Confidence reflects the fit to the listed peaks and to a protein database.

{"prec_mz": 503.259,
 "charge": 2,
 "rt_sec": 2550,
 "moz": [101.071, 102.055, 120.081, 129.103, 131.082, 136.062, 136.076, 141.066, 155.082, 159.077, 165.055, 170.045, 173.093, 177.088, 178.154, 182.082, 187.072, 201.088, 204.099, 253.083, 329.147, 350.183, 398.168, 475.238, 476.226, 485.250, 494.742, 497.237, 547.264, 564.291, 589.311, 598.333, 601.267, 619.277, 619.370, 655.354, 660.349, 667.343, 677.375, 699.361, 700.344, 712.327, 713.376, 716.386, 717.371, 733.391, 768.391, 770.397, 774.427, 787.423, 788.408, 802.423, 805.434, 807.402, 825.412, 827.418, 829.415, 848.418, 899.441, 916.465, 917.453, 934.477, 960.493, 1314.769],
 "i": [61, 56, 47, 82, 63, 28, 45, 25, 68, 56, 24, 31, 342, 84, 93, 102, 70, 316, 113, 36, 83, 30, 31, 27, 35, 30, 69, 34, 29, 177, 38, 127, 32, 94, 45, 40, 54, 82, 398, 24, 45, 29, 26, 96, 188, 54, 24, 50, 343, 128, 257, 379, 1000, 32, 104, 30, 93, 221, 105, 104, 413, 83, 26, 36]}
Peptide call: AEQLRGFNA
Match probability: 0.99
Other candidates: none
PTMs: none; Molecular formula: C43H68N14O14; Calculated mass: 1004.5039 Da; Explained intensity: 65%; Organism: Homo sapiens; Precursor neutral mass: 1004.503 Da; Order not shown by the fragments: none
Ions assigned: 204.099 = y(2), 564.291 = y(5), 677.375 = y(6), 805.434 = y(7), 934.477 = y(8), 201.088 = b(2), 329.147 = b(3), 598.333 = b(5), 655.354 = b(6), 802.423 = b(7), 916.465 = b(8), 187.072 = y(2)-NH3, 547.264 = y(5)-NH3, 660.349 = y(6)-NH3, 788.408 = y(7)-NH3, 917.453 = y(8)-NH3, 899.441 = b(8)-NH3, 173.093 = a(2), 774.427 = a(7), 101.071 = Imm-Q, 102.055 = Imm-E, 120.081 = Imm-F

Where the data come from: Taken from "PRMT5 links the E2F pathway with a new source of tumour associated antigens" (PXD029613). Species: Homo sapiens. Recorded for this sample: strain: HCT116; material: colon cancer cells. Enzyme: none (no digestion step). Tandem mass spectra were obtained on Orbitrap Fusion Lumos.